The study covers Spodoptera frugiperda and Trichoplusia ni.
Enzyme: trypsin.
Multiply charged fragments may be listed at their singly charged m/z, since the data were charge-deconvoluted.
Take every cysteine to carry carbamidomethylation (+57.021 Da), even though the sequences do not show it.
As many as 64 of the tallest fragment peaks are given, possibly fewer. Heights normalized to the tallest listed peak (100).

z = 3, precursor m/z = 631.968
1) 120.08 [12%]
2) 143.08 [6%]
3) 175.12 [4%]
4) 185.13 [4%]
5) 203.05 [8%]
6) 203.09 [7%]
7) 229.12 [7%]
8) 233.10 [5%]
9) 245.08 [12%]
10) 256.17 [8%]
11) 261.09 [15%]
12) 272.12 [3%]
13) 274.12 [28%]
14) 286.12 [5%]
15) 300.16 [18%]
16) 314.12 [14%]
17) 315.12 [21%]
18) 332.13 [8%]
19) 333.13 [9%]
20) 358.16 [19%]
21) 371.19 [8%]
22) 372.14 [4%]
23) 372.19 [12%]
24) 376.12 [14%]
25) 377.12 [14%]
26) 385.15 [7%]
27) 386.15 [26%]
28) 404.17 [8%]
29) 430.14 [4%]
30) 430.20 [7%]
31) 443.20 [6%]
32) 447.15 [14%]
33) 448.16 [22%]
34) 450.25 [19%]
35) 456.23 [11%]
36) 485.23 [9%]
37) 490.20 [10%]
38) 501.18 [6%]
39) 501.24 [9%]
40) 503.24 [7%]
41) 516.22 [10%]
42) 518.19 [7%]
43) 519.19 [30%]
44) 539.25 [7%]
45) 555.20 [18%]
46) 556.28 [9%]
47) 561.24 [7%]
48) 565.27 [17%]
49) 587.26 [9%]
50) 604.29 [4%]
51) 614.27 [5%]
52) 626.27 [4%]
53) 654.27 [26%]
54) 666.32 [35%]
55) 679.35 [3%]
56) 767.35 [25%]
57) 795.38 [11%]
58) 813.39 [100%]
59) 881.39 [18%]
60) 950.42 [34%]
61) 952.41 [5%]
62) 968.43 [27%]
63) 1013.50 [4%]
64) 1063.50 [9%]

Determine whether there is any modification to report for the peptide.
The answer is yes: acetylation on the N-terminus.

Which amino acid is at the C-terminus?
Arginine, symbol R.

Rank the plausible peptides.
- (+42.01)-CTNHVINSIFTDFQR, 99%

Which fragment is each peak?
- y1, 175.12
- y3, 450.25
- y4, 565.27
- y5, 666.32
- y6, 813.39
- y8, 1013.50
- b1, 203.05
- b4, 555.20
- b5, 654.27
- b6, 767.35
- b7, 881.39
- b8, 968.43
- y6-H2O, 795.38
- b8-H2O, 950.42
- b9-H2O, 1063.50
- a5, 626.27
- imm F, 120.08

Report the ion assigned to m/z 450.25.
The m/z 450.25 peak is y3, meaning the last 3 residues (FQR), charge 1+.

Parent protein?
Translin (LOC113504096, A0A7E5WPC1, Trichoplusia ni), residues 2 to 16.

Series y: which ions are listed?
y1, y3, y4, y5, y6 and y8.

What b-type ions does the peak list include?
b1, b4, b5, b6, b7 and b8.